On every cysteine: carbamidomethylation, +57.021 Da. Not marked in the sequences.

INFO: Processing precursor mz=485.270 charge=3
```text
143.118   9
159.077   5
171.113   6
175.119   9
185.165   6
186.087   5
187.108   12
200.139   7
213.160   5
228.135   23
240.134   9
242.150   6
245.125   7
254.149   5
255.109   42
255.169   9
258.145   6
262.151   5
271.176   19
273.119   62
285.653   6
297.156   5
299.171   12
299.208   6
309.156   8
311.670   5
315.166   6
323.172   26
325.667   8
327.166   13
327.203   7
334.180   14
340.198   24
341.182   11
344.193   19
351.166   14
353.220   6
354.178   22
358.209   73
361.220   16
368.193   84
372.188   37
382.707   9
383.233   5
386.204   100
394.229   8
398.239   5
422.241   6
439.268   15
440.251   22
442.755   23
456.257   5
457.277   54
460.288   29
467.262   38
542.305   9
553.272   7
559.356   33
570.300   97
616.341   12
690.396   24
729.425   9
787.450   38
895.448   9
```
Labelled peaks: 175.119: y1; 245.125: y2-17; 262.151: y2; 271.176: y5-18^2; 285.653: b5^2; 309.156: int(NPP); 325.667: b6-17^2; 334.180: b6^2; 344.193: y3-17; 361.220: y3; 368.193: b3-17; 382.707: b7^2; 394.229: y7^2; 442.755: y8^2; 456.257: b4; 460.288: y4; 542.305: a5; 553.272: b5-17; 559.356: y5; 570.300: b5; 690.396: y6; 787.450: y7; 895.448: b8
First choice: IRDANPPMVVVSR
Confidence: firm, 99%
Alternative assignments: none
Modifications: none | Formula: C62H108N20O18S | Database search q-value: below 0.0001 | Species: Photorhabdus laumondii | Residues whose order the peaks leave open: I1-A4

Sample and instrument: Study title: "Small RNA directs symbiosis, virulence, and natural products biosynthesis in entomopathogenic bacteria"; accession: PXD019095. In terms of species, the sample is from Photorhabdus laumondii. enzyme=trypsin. Spectra from Q Exactive.